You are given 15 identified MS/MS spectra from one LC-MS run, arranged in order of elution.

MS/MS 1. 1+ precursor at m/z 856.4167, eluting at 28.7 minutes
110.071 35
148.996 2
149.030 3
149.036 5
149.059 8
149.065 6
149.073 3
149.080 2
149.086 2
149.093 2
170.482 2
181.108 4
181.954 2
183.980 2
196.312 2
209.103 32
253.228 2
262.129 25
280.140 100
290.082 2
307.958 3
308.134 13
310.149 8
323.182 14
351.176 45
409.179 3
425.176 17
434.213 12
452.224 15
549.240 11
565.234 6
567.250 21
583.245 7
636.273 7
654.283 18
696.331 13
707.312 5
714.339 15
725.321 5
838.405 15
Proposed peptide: AAHATDSAL, probability 99%
Monoisotopic mass: 855.4086 Da | Error: +0.9 ppm | Explained intensity: 79% | Backbone bonds with an ion: 7 of 8 | Organism: Homo sapiens
Explained peaks: H immonium = 110.071; internal AH-CO = 181.108; internal AH = 209.103; b3+ = 280.140; internal HAT = 310.149; a4+ = 323.182; b4+ = 351.176; internal HATD = 425.176; b5-H2O+ = 434.213; b5+ = 452.224; b6-H2O+ = 549.240; b6+ = 567.250; b7-H2O+ = 636.273; b7+ = 654.283; y7-H2O+ = 696.331; b8-H2O+ = 707.312; y7+ = 714.339; b8+ = 725.321; precursor-H2O+ = 838.405

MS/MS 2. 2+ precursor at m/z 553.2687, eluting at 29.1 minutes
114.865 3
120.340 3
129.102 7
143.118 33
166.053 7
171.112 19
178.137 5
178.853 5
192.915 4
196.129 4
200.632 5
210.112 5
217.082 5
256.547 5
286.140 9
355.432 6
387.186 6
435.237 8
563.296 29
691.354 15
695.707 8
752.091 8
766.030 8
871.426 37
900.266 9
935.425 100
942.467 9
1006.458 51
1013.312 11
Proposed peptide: VADEQQRLM(ox), probability 99%
Monoisotopic mass: 1104.5234 Da | Error: -0.5 ppm | Explained intensity: 74% | Backbone bonds with an ion: 7 of 8 | Organism: Homo sapiens
Explained peaks: a2+ = 143.118; y1+ = 166.053; b2+ = 171.112; b3+ = 286.140; y3+ = 435.237; y4+ = 563.296; y5+ = 691.354; y7-CH4SO+ = 871.426; y7+ = 935.425; y8-CH4SO+ = 942.467; y8+ = 1006.458

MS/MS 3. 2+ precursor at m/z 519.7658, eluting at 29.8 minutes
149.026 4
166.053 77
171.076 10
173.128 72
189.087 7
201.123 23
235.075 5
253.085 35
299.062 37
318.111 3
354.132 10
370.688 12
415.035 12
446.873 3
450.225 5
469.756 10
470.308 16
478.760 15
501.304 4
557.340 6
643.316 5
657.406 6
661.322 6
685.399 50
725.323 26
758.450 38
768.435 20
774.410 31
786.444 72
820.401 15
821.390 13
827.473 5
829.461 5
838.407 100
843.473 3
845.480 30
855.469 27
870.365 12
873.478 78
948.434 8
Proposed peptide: SIIRSQTSM(ox), probability 99%
Monoisotopic mass: 1037.5175 Da | Error: -0.5 ppm | Explained intensity: 82% | Backbone bonds with an ion: 7 of 8 | Organism: Homo sapiens
Explained peaks: y1+ = 166.053; a2+ = 173.128; y2-CH4SO+ = 189.087; b2+ = 201.123; y2-H2O+ = 235.075; y2+ = 253.085; y3+ = 354.132; b4+ = 470.308; b5+ = 557.340; a6+ = 657.406; y6-CH4SO+ = 661.322; b6+ = 685.399; y6+ = 725.323; a7+ = 758.450; b7-H2O+ = 768.435; y7-CH4SO+ = 774.410; b7+ = 786.444; y7-H2O+ = 820.401; y7+ = 838.407; a8+ = 845.480; b8-H2O+ = 855.469; b8+ = 873.478

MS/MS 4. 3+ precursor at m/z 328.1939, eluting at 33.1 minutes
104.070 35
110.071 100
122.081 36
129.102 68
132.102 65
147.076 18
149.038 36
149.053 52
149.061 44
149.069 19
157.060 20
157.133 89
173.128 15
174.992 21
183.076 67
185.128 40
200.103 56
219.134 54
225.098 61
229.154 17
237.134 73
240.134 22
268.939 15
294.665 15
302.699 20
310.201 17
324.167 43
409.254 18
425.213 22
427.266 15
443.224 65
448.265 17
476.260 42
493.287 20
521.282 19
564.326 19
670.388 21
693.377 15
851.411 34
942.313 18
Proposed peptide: LAQKVHSSL, probability 99%
Monoisotopic mass: 981.5607 Da | Error: -0.9 ppm | Explained intensity: 37% | Backbone bonds with an ion: 5 of 8 | Organism: Homo sapiens
Explained peaks: H immonium = 110.071; y1+ = 132.102; a2+ = 157.133; b2+ = 185.128; y2+ = 219.134; internal VHS = 324.167; y4-H2O+ = 425.213; internal AQKV = 427.266; y4+ = 443.224; internal QKVH = 493.287; y6+ = 670.388

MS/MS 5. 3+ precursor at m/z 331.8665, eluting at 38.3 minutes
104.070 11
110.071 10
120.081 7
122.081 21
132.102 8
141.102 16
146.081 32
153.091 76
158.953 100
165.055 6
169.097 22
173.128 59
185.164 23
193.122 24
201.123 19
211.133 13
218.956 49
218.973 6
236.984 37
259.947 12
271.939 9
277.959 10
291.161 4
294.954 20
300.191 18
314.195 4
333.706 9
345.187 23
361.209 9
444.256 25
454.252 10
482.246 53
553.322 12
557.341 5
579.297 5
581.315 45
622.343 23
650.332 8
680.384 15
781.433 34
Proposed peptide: LVTSRHPAL, probability 90%
Monoisotopic mass: 992.5767 Da | Error: +1.0 ppm | Explained intensity: 13% | Backbone bonds with an ion: 5 of 8 | Organism: Homo sapiens
Explained peaks: H immonium = 110.071; y1+ = 132.102; a2+ = 185.164; y3+ = 300.191; b5+ = 557.341; y6+ = 680.384; y7+ = 781.433

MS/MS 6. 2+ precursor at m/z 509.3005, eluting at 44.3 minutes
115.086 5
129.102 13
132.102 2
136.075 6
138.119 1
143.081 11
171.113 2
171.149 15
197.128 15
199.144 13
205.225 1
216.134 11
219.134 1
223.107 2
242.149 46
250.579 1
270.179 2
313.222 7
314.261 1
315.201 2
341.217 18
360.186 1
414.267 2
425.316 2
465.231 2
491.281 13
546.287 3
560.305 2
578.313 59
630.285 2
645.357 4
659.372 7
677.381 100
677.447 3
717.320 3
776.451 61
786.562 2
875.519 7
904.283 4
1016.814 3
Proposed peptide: AAVVVSKSGSL, probability 99%
Monoisotopic mass: 1016.5866 Da | Error: -0.2 ppm | Explained intensity: 85% | Backbone bonds with an ion: 7 of 10 | Organism: Homo sapiens
Explained peaks: a2+ = 115.086; y1+ = 132.102; b2+ = 143.081; internal AV = 171.113; internal VV-CO = 171.149; internal VV = 199.144; internal SK = 216.134; y2+ = 219.134; b3+ = 242.149; internal AVV = 270.179; a4+ = 313.222; internal VSK = 315.201; b4+ = 341.217; internal SKSG = 360.186; internal VVSK = 414.267; y5+ = 491.281; y6-H2O+ = 560.305; y6+ = 578.313; y7-H2O+ = 659.372; y7+ = 677.381; y8+ = 776.451; y9+ = 875.519

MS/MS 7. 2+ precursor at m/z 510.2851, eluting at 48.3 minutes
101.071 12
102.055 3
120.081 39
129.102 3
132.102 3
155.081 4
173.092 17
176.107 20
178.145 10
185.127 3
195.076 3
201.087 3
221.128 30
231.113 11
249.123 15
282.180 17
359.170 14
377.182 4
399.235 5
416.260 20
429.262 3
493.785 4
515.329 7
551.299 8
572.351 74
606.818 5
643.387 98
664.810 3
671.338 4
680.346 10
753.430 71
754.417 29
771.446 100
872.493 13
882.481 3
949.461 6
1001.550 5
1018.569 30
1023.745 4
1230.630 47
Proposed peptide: FTQAGVRQL, probability 99%
Monoisotopic mass: 1018.5560 Da | Error: -0.3 ppm | Explained intensity: 62% | Backbone bonds with an ion: 7 of 8 | Organism: Homo sapiens
Explained peaks: Q immonium = 101.071; F immonium = 120.081; y1+ = 132.102; a2+ = 221.128; b2-H2O+ = 231.113; b2+ = 249.123; b3-H2O+ = 359.170; b3+ = 377.182; y3-NH3+ = 399.235; y3+ = 416.260; y4+ = 515.329; y5+ = 572.351; y6+ = 643.387; y7-NH3+ = 754.417; y7+ = 771.446; y8+ = 872.493

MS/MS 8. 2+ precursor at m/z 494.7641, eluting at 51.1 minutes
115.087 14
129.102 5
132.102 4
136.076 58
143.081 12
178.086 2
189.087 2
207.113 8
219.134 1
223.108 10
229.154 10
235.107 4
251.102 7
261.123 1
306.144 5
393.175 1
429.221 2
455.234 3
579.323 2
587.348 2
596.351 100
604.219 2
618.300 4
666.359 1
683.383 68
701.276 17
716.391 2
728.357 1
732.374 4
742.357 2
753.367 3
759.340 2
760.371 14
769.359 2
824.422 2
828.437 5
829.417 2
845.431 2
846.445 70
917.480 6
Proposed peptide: AAYSPRNPL, probability 99%
Monoisotopic mass: 987.5138 Da | Error: -0.1 ppm | Explained intensity: 89% | Backbone bonds with an ion: 6 of 8 | Organism: Homo sapiens
Explained peaks: a2+ = 115.087; y1+ = 132.102; Y immonium = 136.076; b2+ = 143.081; internal AY-CO = 207.113; internal YS-CO = 223.108; y2+ = 229.154; internal AY = 235.107; internal YS = 251.102; b3+ = 306.144; b4+ = 393.175; b8++ = 429.221; internal SPRN = 455.234; y5-NH3+ = 579.323; y5+ = 596.351; y6-NH3+ = 666.359; y6+ = 683.383; a7+ = 732.374; b7-H2O+ = 742.357; b7+ = 760.371; y7-H2O+ = 828.437; y7-NH3+ = 829.417; y7+ = 846.445; y8+ = 917.480

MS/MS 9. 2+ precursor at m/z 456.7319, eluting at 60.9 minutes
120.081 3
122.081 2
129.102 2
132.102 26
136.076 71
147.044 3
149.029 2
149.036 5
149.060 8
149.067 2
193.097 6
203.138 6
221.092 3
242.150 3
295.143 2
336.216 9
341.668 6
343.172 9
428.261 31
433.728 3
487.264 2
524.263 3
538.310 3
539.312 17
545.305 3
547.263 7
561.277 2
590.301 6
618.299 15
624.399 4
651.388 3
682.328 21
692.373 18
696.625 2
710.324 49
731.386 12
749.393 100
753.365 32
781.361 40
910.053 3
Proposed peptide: YGFRGEAL, probability 99%
Monoisotopic mass: 911.4501 Da | Error: -1.0 ppm | Explained intensity: 74% | Backbone bonds with an ion: 6 of 7
Explained peaks: F immonium = 120.081; y1+ = 132.102; Y immonium = 136.076; a2+ = 193.097; y2+ = 203.138; b2+ = 221.092; internal RGE = 343.172; b4+ = 524.263; y5+ = 545.305; a6+ = 682.328; y6+ = 692.373; b6+ = 710.324; y7-H2O+ = 731.386; y7+ = 749.393; a7+ = 753.365; b7+ = 781.361

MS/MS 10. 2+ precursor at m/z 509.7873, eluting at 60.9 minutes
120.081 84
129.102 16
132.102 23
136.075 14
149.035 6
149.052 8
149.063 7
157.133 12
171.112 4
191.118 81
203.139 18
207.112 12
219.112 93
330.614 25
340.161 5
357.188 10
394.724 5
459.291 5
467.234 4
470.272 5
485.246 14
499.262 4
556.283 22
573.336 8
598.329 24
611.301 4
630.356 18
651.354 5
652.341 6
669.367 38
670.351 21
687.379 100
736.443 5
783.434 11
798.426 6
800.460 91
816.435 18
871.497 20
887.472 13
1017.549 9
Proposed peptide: FALGGNKQAL, probability 99%
Monoisotopic mass: 1017.5607 Da | Error: -0.7 ppm | Explained intensity: 71% | Backbone bonds with an ion: 8 of 9 | Organism: Homo sapiens
Explained peaks: F immonium = 120.081; y1+ = 132.102; internal LG = 171.112; a2+ = 191.118; y2+ = 203.139; b2+ = 219.112; internal GGNK = 357.188; y4+ = 459.291; y5+ = 573.336; y6+ = 630.356; y7-NH3+ = 670.351; y7+ = 687.379; y8-NH3+ = 783.434; b8-H2O+ = 798.426; y8+ = 800.460; b8+ = 816.435; y9+ = 871.497; b9+ = 887.472

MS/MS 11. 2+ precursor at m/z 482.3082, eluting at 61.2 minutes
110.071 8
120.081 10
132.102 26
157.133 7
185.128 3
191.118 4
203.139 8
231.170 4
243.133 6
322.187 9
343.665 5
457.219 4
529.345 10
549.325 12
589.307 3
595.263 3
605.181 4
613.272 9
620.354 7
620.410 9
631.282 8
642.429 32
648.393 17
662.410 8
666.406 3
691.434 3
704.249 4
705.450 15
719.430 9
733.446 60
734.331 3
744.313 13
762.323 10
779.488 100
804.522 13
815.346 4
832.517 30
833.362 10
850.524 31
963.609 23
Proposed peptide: LAHLRAAVL, probability 99%
Monoisotopic mass: 962.6025 Da | Error: -0.7 ppm | Explained intensity: 69% | Backbone bonds with an ion: 7 of 8 | Organism: Homo sapiens
Explained peaks: H immonium = 110.071; y1+ = 132.102; a2+ = 157.133; b2+ = 185.128; y2+ = 231.170; b3+ = 322.187; y5+ = 529.345; y6+ = 642.429; b6+ = 662.410; a7+ = 705.450; b7+ = 733.446; y7+ = 779.488; a8+ = 804.522; b8+ = 832.517; y8+ = 850.524; precursor+ = 963.609

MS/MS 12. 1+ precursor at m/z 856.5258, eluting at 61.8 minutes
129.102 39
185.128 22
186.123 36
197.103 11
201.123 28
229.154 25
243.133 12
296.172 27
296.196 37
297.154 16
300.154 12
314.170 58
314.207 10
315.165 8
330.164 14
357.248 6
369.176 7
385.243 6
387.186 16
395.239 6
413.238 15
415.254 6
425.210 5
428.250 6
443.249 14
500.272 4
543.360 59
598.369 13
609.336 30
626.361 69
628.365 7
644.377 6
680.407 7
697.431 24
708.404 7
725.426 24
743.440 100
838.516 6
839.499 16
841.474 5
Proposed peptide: LAEVGRVL, probability 99%
Monoisotopic mass: 855.5178 Da | Error: +0.8 ppm | Explained intensity: 56% | Backbone bonds with an ion: 6 of 7 | Organism: Homo sapiens
Explained peaks: b2+ = 185.128; internal AEV = 300.154; b3+ = 314.170; a4+ = 385.243; b4+ = 413.238; y5+ = 543.360; a6+ = 598.369; b6-NH3+ = 609.336; b6+ = 626.361; a7+ = 697.431; b7-NH3+ = 708.404; b7+ = 725.426; y7+ = 743.440; precursor-H2O+ = 838.516; precursor-NH3+ = 839.499

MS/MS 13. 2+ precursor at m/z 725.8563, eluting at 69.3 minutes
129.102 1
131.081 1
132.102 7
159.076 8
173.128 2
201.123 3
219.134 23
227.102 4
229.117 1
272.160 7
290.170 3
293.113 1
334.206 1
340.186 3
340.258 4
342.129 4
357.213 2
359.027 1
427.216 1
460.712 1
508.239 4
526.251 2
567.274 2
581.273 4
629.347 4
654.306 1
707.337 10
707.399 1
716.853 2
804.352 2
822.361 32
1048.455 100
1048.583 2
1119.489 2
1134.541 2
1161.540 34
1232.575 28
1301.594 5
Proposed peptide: KSYEAQDPEIASL, probability 99%
Monoisotopic mass: 1449.6987 Da | Error: -0.5 ppm | Explained intensity: 91% | Backbone bonds with an ion: 7 of 12 | Organism: Homo sapiens
Explained peaks: internal AS-CO = 131.081; y1+ = 132.102; internal AS = 159.076; y2-H2O+ = 201.123; y2+ = 219.134; internal PE = 227.102; y3-H2O+ = 272.160; y3+ = 290.170; internal YE = 293.113; internal PEI = 340.186; internal DPE = 342.129; b4+ = 508.239; b10++ = 581.273; y6+ = 629.347; b6+ = 707.337; precursor-H2O++ = 716.853; b7-H2O+ = 804.352; b7+ = 822.361; b9+ = 1048.455; b10+ = 1161.540; b11+ = 1232.575; b12-H2O+ = 1301.594

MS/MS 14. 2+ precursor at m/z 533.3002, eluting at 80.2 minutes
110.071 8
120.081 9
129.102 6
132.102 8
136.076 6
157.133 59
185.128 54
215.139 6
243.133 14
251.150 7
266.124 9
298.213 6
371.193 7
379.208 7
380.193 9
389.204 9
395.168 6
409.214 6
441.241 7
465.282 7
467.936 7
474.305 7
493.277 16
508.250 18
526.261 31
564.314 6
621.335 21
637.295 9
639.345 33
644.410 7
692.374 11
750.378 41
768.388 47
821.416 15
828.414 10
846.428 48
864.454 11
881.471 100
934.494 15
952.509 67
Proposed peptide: LALELHQEL, probability 99%
Monoisotopic mass: 1064.5866 Da | Error: -0.7 ppm | Explained intensity: 78% | Backbone bonds with an ion: 7 of 8 | Organism: Homo sapiens
Explained peaks: H immonium = 110.071; y1+ = 132.102; a2+ = 157.133; b2+ = 185.128; y2-H2O+ = 243.133; internal LH = 251.150; internal HQ = 266.124; b3+ = 298.213; y3-H2O+ = 371.193; internal LHQ = 379.208; internal ELH = 380.193; y3+ = 389.204; internal HQE = 395.168; y7++ = 441.241; internal LELH = 493.277; y4-H2O+ = 508.250; y4+ = 526.261; y5-H2O+ = 621.335; y5+ = 639.345; y6-H2O+ = 750.378; y6+ = 768.388; y7+ = 881.471; b8+ = 934.494; y8+ = 952.509

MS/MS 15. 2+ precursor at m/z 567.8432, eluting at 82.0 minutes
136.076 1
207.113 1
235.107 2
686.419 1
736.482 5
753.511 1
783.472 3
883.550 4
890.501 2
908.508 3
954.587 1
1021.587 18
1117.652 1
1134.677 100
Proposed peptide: YAFPRVRII, probability 90%
Monoisotopic mass: 1133.6709 Da | Error: +0.8 ppm | Explained intensity: 82% | Backbone bonds with an ion: 3 of 8 | Organism: Homo sapiens
Explained peaks: Y immonium = 136.076; a2+ = 207.113; b2+ = 235.107; y6-NH3+ = 736.482; y6+ = 753.511; y7-NH3+ = 883.550; b7+ = 890.501; y8-NH3+ = 954.587; precursor+ = 1134.677

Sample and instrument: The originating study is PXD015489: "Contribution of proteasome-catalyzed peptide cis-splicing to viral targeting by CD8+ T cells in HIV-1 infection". Organism(s): Homo sapiens. Cells lysed, HLA-I complexes immunoprecipitated with W6/32, peptides acid-eluted, RP-HPLC fractionated (odd/even pools without beta2-microglobulin), label-free LC-MS/MS on Orbitrap Fusion Lumos with de novo sequencing. Recorded for this sample: strain: CD4.221 HLA-C*03:03 transfectant; material: B cell line cells; treatment: HIV-1 NL4-3 infection; extract: HLA class I-bound peptides (W6/32 immunoprecipitation). The peptides were not produced by a protease digestion step. MS/MS acquired on Orbitrap Fusion Lumos.